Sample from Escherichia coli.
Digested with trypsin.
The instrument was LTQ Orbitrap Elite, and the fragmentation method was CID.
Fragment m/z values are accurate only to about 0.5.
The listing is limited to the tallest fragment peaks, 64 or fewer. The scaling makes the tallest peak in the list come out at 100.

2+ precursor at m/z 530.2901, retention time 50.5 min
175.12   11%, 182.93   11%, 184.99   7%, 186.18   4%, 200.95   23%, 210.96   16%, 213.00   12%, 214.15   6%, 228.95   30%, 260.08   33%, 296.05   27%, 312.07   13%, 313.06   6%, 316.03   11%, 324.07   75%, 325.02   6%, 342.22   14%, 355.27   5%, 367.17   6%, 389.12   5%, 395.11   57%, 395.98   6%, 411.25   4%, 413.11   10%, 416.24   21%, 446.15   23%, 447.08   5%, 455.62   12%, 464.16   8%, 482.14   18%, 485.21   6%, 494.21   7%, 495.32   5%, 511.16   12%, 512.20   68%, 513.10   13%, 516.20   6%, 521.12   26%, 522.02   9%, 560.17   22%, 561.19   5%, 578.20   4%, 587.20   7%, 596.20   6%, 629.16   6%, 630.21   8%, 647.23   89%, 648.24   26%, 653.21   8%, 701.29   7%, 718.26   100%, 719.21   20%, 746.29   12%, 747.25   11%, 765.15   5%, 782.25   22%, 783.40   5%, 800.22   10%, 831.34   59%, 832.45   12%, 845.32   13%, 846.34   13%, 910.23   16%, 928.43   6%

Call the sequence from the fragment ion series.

Converting the precursor at m/z 530.2901 (2+) to neutral mass gives 1058.566 Da.

y series, read from the C-terminus, starting from water plus a proton (19.018):
y2 260.08: +241.06 = a gap (could be K/Q + L/I, in either order)
y3 389.12: +129.04 = E
y4 446.15: +57.03 = G
y5 560.17: +114.02 = N
y6 647.23: +87.06 = S
y7 718.26: +71.03 = A
y8 831.34: +113.08 = L/I
Subtract the last y ion from the whole peptide (MH+): 228.23 = a gap (could be D + L/I, or E + V, or M + P, or N + N, in either order)

The b series is read from the N-terminus and starts from a proton (1.007):
b2 228.95: +227.94 = a gap (could be D + L/I, or E + V, or M + P, or N + N, in either order)
b3 342.22: +113.27 = L/I
b4 413.11: +70.89 = A
b 800.22: +387.11 = unidentified residues
b 928.43: +128.21 = K/Q
The gap from the last b ion to the whole peptide (MH+, less water) is 113.13, which corresponds to L/I

These steps get as far as (227.94 Da)LASNGE(K/Q)L, leaving the gaps open. I and L are not distinguished.

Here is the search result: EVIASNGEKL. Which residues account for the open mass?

EV accounts for the 227.94 gap (calc. 228.111).
Peptide mass: 1058.561 Da (calculated).

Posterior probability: 99%
Interpreted peaks: 718.26 [y7], 647.23 [y6], 324.07 [b3-H2O or y6²⁺], 831.34 [y8], 395.11 [b4-H2O], 260.08 [y2], 228.95 [b2], 521.12 [p-H2O²⁺], 648.24 [y6 isotope], 446.15 [y4], 200.95 [a2], 560.17 [y5], 782.25 [b8-H2O], 416.24 [y8²⁺], 719.21 [y7 isotope], 482.14 [b5-H2O], 210.96 [b2-H2O], 342.22 [b3], 832.45 [y8 isotope], 413.11 [b4], 800.22 [b8], 653.21 [b7-H2O], 630.21 [y6-NH3], 701.29 [y7-NH3], 395.98 [b4-H2O isotope], 596.20 [b6-H2O], 629.16 [y6-H2O], 928.43 [b9], 389.12 [y3], 447.08 [y4 isotope], 561.19 [y5 isotope]